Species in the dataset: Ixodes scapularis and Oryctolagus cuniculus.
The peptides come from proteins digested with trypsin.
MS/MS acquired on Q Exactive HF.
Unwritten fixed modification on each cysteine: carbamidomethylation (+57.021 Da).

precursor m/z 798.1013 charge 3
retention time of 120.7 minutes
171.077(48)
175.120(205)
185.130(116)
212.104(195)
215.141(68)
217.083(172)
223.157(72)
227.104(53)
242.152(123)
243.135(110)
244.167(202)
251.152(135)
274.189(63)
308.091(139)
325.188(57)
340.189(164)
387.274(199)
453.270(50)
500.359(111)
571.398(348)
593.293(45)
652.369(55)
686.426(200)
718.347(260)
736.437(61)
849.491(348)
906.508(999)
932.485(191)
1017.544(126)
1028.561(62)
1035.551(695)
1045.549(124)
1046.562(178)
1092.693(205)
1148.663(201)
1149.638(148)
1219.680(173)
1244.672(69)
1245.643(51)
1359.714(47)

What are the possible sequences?
TDFTKPELLQAIEGYDALIVR (confidence 0.99)

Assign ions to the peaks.
y1 at 175.120; internal AI at 185.130; internal EL-CO at 215.141; b2 at 217.083; internal PE at 227.104; internal LQ at 242.152; internal EL at 243.135; y2 at 274.189; internal PEL at 340.189; y3 at 387.274; y4 at 500.359; y5 at 571.398; b5 at 593.293; internal PELLQA at 652.369; y6 at 686.426; y7 at 849.491; y8 at 906.508; b8 at 932.485; y9-H2O at 1017.544; y9 at 1035.551; b9 at 1045.549; y11 at 1219.680; b11 at 1244.672